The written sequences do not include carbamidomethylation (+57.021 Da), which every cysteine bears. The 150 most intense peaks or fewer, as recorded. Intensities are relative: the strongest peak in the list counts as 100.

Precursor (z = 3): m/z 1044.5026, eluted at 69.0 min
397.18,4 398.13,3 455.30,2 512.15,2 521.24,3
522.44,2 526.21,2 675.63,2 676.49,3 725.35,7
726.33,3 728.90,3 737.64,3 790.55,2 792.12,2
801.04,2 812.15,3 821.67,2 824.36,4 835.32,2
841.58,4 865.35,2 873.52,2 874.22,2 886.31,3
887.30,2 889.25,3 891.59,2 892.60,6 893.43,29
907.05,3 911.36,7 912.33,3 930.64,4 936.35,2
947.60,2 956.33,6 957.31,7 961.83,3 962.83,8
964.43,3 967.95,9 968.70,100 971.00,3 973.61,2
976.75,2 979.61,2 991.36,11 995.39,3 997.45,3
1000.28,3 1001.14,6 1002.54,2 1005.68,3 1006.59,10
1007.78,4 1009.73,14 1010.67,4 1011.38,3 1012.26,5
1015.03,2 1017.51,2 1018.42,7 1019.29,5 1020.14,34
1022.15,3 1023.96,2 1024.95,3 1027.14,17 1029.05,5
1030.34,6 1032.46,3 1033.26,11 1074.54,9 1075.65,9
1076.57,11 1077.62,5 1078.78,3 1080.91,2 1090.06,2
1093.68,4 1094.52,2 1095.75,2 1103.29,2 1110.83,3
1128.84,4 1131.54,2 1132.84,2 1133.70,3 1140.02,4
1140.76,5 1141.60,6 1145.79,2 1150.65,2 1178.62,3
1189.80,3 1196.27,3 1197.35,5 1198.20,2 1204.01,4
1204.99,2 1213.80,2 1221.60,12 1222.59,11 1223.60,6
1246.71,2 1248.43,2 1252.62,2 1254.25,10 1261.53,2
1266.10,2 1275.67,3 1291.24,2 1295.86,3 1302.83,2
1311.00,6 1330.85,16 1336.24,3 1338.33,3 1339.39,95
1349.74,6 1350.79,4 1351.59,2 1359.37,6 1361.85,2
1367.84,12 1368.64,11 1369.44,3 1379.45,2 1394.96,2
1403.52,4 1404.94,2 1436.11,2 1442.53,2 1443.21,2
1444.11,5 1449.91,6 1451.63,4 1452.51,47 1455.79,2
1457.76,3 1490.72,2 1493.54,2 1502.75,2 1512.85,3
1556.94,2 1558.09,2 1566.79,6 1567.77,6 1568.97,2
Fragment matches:
  397.18 y3
  725.35 y6
  1074.54 y9
  1221.60 y10
  1349.74 y11
  1512.85 y12
  991.36 y16++
  1020.14 y17++
  1339.39 y22++
  1452.51 y24++
  968.70 y24+++
  1006.59 y25+++
  1093.68 b9
  1150.65 b10
  893.43 y8-H2O or y22+++
  1076.57 y18++ or b9-NH3
  726.33 y6 13C
  1094.52 b9 13C
  1222.59 y10 13C
  1350.79 y11 13C
Sequence: NNPEPWNKLGPN[Deamidated]EQYKFYSVNVDYSK
Probability correct: 0.50
Close rivals: NNPEPWNKLGPNEQ[Deamidated]YKFYSVNVDYSK, 0.30; something else, 0.20
Source protein: Cytochrome c oxidase subunit NDUFA4 (Ndufa4, Q62425) | Location: 49-74 | Measured neutral mass: 3130.486 Da

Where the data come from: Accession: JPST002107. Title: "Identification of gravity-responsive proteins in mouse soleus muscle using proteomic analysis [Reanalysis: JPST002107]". Organism: Mus musculus. The proteins were cleaved with trypsin. Note that the data were acquired on LTQ Orbitrap Elite with CID fragmentation. Expect fragment mass errors of up to 0.5 m/z.